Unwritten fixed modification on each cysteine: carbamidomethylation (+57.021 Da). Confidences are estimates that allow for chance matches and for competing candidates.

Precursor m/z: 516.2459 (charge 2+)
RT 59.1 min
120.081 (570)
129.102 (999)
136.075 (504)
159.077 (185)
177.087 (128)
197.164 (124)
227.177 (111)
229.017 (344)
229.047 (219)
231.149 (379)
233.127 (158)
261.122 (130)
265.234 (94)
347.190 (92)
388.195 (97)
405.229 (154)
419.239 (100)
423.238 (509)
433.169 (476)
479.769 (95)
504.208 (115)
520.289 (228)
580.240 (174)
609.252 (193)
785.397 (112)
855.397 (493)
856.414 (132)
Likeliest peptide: KFFPYGDAS
Confidence: fairly confident
Alternative assignments: none found
Mods: none | Molecular formula: C50H66N10O14 | Theoretical neutral mass: 1030.4760 Da | Error: +1.2 ppm | Cleavages seen: 3 of 8 | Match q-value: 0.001 | Precursor neutral mass: 1030.477 Da
Marked peaks: F immonium = 120.081, b3 = 423.238, Y immonium = 136.075, b7 = 855.397, internal-PYGD = 433.169, b4 = 520.289, y6 = 609.252, y2-H2O = 159.077, internal-PY-CO = 233.127, b3-H2O = 405.229, internal-PY = 261.122, y2 = 177.087, internal-PYGDA = 504.208

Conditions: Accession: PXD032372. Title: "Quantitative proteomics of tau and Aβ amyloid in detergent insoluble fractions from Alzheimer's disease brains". Taxonomy: Homo sapiens. The protein sample was treated with Lys-N for digestion. MS instrument: Orbitrap Eclipse | fragmentation: HCD.